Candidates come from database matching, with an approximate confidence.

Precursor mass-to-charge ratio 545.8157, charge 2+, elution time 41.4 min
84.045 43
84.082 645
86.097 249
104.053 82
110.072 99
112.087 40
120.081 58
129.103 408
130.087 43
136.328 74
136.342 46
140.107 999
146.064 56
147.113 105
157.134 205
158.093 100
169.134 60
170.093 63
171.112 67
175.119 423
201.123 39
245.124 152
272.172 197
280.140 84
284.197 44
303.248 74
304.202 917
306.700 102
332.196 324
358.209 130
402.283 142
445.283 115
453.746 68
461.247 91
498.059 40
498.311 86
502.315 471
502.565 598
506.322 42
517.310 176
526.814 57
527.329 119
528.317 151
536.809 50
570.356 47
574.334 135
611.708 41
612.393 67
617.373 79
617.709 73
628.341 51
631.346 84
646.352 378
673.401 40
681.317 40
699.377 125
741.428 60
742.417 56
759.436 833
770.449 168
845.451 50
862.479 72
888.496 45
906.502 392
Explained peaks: 147.11 (y1); 402.28 (y3); 517.31 (y4); 646.35 (y5); 759.44 (y6); 906.50 (y7); 332.20 (b2); 445.28 (b3); 845.45 (b6); 129.10 (y1-H2O); 130.09 (y1-NH3); 628.34 (y5-H2O); 741.43 (y6-H2O); 888.50 (y7-H2O); 157.13 (a1); 304.20 (a2); 536.81 (p-H2O 2+); 84.05 (immonium E-H2O); 84.08 (immonium K-NH3); 86.10 (immonium L/I); 112.09 (immonium R-NH3); 120.08 (immonium F)
Best candidate: K[Propionyl]FIEDRVK [highly likely]
Mods: propionylation on K1
Molecular formula: C50H83N13O14
Calculated monoisotopic mass: 1089.6182 Da
Bonds covered: 7 of 7
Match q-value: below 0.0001
Order not shown by the fragments: none

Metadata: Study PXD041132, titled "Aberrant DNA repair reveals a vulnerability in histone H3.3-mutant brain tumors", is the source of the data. Organism: Homo sapiens. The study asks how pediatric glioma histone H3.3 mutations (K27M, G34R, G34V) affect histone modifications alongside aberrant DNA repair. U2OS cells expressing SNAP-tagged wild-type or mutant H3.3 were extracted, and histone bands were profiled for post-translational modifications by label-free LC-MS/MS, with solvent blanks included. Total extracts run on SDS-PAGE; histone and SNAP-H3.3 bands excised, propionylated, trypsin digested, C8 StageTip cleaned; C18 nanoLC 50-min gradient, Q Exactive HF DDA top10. Sample details: strain: U2OS; material: cells (histone gel bands from total extract). Digest: trypsin. Acquired on Q Exactive HF with HCD.